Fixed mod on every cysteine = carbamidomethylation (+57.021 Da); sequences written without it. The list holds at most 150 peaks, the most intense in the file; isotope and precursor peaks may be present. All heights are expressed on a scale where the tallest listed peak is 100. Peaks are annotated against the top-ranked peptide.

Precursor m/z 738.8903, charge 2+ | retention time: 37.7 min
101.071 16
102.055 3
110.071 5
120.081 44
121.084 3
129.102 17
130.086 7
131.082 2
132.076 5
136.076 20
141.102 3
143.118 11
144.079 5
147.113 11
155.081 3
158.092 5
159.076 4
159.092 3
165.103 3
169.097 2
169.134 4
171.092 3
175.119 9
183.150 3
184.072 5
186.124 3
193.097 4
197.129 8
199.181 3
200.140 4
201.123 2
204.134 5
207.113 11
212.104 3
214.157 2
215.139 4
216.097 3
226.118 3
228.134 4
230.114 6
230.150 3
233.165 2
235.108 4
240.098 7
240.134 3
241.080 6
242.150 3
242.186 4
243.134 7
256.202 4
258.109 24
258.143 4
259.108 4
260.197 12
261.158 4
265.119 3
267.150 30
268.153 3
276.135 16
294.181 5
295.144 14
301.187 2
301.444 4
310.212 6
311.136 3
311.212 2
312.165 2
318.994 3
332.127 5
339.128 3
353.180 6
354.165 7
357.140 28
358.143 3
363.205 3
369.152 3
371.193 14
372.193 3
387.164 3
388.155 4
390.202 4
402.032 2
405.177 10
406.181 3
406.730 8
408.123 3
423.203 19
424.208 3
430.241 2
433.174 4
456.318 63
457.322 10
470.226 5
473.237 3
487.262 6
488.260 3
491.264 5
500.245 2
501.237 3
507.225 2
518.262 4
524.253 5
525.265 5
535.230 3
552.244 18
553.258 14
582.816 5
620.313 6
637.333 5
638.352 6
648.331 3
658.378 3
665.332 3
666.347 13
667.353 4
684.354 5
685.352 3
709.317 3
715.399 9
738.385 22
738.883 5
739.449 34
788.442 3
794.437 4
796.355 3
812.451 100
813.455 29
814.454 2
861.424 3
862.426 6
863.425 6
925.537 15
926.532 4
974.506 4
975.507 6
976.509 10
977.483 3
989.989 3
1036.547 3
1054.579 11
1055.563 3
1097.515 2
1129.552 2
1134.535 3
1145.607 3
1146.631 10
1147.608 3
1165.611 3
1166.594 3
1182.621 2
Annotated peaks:
812.45	y8
456.32	y4
120.08	F immonium
267.15	a2
813.46	y8 M+1
357.14	internal-PGSD
258.11	internal-QE
423.20	b3
552.24	b4
129.10	y1-18
101.07	Q immonium
276.14	internal-FQ
925.54	y9
295.14	b2
371.19	internal-QEL
553.26	internal-PGSDPV
260.20	y2
1054.58	y10
147.11	y1
457.32	y4 M+1
405.18	internal-FQE
715.40	y7
197.13	internal-PV
406.73	y8^2+
243.13	internal-EL
240.10	internal-QE-18
130.09	y1-17
310.21	internal-PVL
230.11	internal-QE-28
353.18	internal-QEL-18
582.82	y11-18^2+
524.25	a4
637.33	a5
794.44	y8-18
215.14	internal-EL-28
518.26	internal-FQEL
169.13	internal-PV-28
242.19	y2-18
155.08	internal-PG
268.15	a2 M+1
658.38	y6
358.14	internal-PGSD M+1
424.21	b3 M+1
372.19	internal-QEL M+1
665.33	b5
102.06	E immonium
121.08	F immonium M+1
1165.61	y11-17
406.18	internal-FQE M+1
387.16	internal-FQE-18
311.21	internal-PVL M+1
814.45	y8 M+2
Shortlist:
- FFQELPGSDPVLK: secure
Modifications: none | Explained intensity: 59% | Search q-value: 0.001 | Source protein: Pyridoxal-dependent decarboxylase domain-containing protein 1 (PDXDC1, A0A3Q2LMA8) | Order taken from the database: S8-D9, P10-V11

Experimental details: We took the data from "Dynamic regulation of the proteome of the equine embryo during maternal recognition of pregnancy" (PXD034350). This one is from Equus caballus. Embryo samples concentrated on 10K Amicon filters, short SDS-PAGE, in-gel reduction, alkylation, LysC and trypsin digestion; nano-LC on a 50 cm C18 EasySpray column coupled to a Q Exactive HF-X, data-dependent acquisition, MaxQuant analysis. Conditions of this sample: material: embryo (conceptus). Digestion: trypsin. MS2 fragmentation method: HCD.